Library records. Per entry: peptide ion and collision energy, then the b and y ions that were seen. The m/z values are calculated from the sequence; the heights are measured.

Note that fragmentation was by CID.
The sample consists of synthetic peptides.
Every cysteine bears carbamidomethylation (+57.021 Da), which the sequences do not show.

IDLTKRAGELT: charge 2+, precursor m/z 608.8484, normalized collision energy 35
229.118	80	b2
233.150	20	y2
342.202	40	b3
387.727	20	y7²⁺
438.251	80	y8²⁺
443.250	50	b4
490.251	10	y5
492.777	180	b9²⁺
494.793	999	y9²⁺
549.319	460	b10²⁺
552.306	380	y10²⁺
571.345	10	b5
646.352	180	y6
727.446	80	b6
774.447	200	y7
798.483	40	b7
855.505	30	b8
875.495	220	y8
984.547	170	b9
988.579	80	y9
1097.631	20	b10
1103.605	20	y10

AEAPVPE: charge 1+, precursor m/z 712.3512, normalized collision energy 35
245.113	310	y2
272.124	60	b3
369.177	30	b4
441.234	490	y4
468.245	999	b5
512.271	170	y5
565.298	30	b6

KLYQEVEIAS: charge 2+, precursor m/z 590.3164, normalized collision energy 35
177.087	20	y2
290.171	10	y3
405.250	20	b3
419.214	40	y4
445.735	30	b7²⁺
502.277	440	b8²⁺
518.282	10	y5
533.308	30	b4
537.795	999	b9²⁺
647.325	20	y6
662.351	20	b5
761.419	80	b6
775.383	10	y7
890.462	130	b7
1003.546	210	b8
1074.583	10	b9

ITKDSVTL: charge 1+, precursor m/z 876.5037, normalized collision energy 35
343.234	30	b3
458.261	140	b4
545.293	80	b5
644.361	999	b6
662.372	180	y6
745.409	450	b7
763.420	70	y7